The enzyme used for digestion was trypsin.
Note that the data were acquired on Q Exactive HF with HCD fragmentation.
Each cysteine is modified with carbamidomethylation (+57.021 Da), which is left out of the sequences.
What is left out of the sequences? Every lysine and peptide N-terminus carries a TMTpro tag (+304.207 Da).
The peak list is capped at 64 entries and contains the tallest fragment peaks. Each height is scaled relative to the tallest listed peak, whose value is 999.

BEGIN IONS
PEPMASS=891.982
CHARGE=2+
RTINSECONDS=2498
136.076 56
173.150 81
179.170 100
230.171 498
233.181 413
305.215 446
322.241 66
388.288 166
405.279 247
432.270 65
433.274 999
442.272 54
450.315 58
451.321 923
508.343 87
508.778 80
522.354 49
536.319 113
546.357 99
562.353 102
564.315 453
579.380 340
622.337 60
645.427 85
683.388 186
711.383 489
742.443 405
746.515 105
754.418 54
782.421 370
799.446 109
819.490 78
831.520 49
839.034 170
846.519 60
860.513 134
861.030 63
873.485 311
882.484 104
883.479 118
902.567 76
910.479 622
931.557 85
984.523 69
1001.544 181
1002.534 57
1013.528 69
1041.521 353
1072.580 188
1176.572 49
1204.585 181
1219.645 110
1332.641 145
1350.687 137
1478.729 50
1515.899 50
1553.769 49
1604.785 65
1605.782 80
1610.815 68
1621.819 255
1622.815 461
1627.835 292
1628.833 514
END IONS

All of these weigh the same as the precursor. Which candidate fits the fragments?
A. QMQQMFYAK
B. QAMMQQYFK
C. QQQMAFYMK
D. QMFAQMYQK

D
Tally of matched b and y ions: 7 for A, 4 for B, 4 for C and 16 for D.

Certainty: secure, 99%
Annotated peaks: 136.076 = imm(Y), 305.215 = cleaved tag, 405.279 = a1, 433.274 = b1, 451.321 = y1, 536.319 = a2, 562.353 = y2-17, 564.315 = b2, 579.380 = y2, 683.388 = a3, 711.383 = b3, 742.443 = y3, 782.421 = b4, 873.485 = y4, 882.484 = a5, 910.479 = b5, 984.523 = y5-17, 1001.544 = y5, 1013.528 = a6, 1041.521 = b6, 1072.580 = y6, 1204.585 = b7, 1219.645 = y7, 1332.641 = b8, 1350.687 = y8